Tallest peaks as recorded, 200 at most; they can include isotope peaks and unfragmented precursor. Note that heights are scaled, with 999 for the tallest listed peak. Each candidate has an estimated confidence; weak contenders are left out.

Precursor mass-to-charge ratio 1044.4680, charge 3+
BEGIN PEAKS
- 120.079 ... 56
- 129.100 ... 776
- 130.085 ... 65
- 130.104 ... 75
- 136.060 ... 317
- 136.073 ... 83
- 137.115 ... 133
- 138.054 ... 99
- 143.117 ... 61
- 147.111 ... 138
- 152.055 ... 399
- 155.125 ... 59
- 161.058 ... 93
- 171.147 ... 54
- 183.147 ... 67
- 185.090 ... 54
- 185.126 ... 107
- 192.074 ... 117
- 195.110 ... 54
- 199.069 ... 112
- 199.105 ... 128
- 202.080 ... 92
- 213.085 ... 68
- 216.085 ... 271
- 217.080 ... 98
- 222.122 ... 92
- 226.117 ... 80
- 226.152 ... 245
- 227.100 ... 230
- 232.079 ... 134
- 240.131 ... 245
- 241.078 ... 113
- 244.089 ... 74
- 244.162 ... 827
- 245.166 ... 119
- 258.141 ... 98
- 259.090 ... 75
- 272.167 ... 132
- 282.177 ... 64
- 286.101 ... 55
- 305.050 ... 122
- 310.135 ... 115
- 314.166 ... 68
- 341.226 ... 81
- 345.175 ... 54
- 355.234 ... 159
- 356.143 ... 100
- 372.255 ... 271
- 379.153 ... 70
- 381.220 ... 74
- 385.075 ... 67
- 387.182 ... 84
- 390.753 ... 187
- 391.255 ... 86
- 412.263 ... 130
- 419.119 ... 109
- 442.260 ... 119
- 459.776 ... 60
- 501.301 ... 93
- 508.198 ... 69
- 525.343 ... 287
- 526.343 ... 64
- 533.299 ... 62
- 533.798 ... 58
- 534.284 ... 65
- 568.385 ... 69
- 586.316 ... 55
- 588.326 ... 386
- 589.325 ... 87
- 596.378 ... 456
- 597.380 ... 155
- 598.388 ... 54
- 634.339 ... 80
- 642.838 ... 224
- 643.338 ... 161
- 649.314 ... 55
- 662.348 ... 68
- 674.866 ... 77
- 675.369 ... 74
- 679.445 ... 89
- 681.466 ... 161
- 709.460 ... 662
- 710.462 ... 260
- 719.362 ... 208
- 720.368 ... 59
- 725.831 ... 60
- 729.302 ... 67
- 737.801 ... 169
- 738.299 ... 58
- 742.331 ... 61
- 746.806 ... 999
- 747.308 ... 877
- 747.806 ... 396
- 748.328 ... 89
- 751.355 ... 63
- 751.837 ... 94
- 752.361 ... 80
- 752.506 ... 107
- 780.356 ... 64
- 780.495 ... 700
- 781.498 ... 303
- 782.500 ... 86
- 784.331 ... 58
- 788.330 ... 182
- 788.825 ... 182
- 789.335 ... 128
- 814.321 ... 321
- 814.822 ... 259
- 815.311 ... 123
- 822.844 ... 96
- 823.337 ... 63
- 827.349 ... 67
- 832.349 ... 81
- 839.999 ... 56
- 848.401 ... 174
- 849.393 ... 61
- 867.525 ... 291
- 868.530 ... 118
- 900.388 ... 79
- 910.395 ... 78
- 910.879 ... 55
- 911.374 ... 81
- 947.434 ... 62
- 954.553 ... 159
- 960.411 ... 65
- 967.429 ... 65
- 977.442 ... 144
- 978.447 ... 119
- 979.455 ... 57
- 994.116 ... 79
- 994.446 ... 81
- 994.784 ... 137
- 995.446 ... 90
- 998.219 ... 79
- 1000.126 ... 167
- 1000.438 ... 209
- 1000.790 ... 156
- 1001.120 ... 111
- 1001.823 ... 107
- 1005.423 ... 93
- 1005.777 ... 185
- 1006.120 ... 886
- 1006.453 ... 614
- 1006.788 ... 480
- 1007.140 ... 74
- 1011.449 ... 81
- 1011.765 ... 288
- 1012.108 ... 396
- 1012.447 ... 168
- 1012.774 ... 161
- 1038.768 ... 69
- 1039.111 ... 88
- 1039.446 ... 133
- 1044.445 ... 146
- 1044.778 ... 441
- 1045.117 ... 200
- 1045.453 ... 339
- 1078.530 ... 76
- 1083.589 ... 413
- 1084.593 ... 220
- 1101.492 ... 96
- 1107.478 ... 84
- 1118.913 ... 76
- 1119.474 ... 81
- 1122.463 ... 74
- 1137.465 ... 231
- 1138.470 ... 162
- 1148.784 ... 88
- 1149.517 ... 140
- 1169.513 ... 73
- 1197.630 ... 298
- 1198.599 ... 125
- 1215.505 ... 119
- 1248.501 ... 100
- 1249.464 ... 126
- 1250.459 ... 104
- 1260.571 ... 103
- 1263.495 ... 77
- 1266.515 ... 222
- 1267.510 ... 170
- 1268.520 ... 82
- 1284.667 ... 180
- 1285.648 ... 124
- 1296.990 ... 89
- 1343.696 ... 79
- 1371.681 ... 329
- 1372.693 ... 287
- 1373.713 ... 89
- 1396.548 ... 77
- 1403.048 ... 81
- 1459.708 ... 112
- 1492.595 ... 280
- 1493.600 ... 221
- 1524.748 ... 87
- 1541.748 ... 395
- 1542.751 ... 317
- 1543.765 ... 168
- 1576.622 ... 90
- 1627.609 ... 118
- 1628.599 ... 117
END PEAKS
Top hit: RLAALALASSENSSST(+79.97)PEEC(+57.02)EEMSEKPK
Confidence: moderate, 80%
Alternatives: RLAALALASSENSSS(+79.97)TPEEC(+57.02)EEMSEKPK - very low, 10%
Marked peaks, assuming the first: 147.111 y1; 244.162 y2; 372.255 y3; 501.301 y4; 588.326 y5; 719.362 y6; 848.401 y7; 977.442 y8; 1137.465 y9; 1266.515 y10; 1492.595 y12; 746.806 y12++; 341.226 b3; 412.263 b4; 525.343 b5; 596.378 b6; 709.460 b7; 355.234 b7++; 780.495 b8; 390.753 b8++; 867.525 b9; 954.553 b10; 1083.589 b11; 1197.630 b12; 1284.667 b13; 642.838 b13++; 1371.681 b14; 129.100 y1-H2O; 130.085 y1-NH3; 226.152 y2-H2O; 960.411 y8-NH3; 1119.474 y9-H2O; 1248.501 y10-H2O; 737.801 y12-H2O++; 788.330 y13-H3PO4++; 533.299 b11-H2O++; 1541.748 b16-H3PO4; 1263.495 b23-H2O++; 568.385 a6; 681.466 a7; 752.506 a8; 1343.696 a14; 1038.768 p-NH3+++; 1044.445 p+++; 185.126 int LA; 199.069 int SE-H2O; 199.105 int PE-CO; 202.080 int NS; 217.080 int SE; 227.100 int PE; 240.131 int EK-H2O; 241.078 int EE-H2O; 244.089 int EN; 258.141 int EK; 259.090 int EE; 345.175 int SEK; 356.143 int PEE; 419.119 int EEC(+57.02); 130.104 y1-H2O isotope; 245.166 y2 isotope; 391.255 b8++ isotope; 526.343 b5 isotope; 533.798 b11-H2O++ isotope; 589.325 y5 isotope; 597.380 b6 isotope; 598.388 b6 2nd isotope; 643.338 b13++ isotope; 710.462 b7 isotope; 720.368 y6 isotope; 738.299 y12-H2O++ isotope; 747.308 y12++ isotope; 747.806 y12++ 2nd isotope; 781.498 b8 isotope; 782.500 b8 2nd isotope; 788.825 y13-H3PO4++ isotope; 789.335 y13-H3PO4++ 2nd isotope; 849.393 y7 isotope; 868.530 b9 isotope; 978.447 y8 isotope; 979.455 y8 2nd isotope; 1039.111 p-NH3+++ isotope; 1039.446 p-NH3+++ 2nd isotope; 1044.778 p+++ isotope; 1045.117 p+++ 2nd isotope; 1045.453 p+++ 3rd isotope; 1084.593 b11 isotope; 1138.470 y9 isotope; 1267.510 y10 isotope; 1268.520 y10 2nd isotope; 1285.648 b13 isotope; 1372.693 b14 isotope; 1373.713 b14 2nd isotope; 1493.600 y12 isotope; 1542.751 b16-H3PO4 isotope; 1543.765 b16-H3PO4 2nd isotope

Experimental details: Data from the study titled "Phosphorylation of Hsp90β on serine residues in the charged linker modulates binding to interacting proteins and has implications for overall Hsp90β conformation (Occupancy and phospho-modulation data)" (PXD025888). Source organism: Homo sapiens. The instrument used was Orbitrap Fusion.